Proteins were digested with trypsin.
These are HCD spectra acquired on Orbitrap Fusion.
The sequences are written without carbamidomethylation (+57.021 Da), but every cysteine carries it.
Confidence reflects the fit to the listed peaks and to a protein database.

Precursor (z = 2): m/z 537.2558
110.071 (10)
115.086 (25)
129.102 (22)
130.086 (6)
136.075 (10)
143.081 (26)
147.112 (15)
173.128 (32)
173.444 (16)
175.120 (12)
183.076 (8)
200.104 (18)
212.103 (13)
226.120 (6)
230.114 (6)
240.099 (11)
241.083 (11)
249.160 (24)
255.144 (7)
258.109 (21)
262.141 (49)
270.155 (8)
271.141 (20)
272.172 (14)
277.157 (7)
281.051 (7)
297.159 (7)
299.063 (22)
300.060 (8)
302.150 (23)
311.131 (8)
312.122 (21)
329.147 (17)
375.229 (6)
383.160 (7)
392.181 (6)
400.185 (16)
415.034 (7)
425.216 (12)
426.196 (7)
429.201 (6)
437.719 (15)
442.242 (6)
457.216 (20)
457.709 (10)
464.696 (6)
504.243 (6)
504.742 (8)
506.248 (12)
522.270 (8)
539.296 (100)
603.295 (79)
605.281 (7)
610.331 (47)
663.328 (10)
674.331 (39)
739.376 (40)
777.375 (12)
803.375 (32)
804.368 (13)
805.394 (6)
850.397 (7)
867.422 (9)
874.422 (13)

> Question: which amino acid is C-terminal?
It is arginine (R).

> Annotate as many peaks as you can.
539.296  y5-CH4SO
603.295  y5
610.331  y6-CH4SO
739.376  y7-CH4SO
674.331  y6
803.375  y7
143.081  b2
115.086  a2
302.150  y5++
457.216  y8-H2O++
271.141  b3
329.147  int. AQE
400.185  b4
272.172  y2
175.120  y1
457.709  y8-NH3++
383.160  b4-NH3
255.144  y2-NH3
442.242  y4-CH4SO

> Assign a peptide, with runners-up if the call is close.
AAQEAPSM[+15.9949]PR 0.99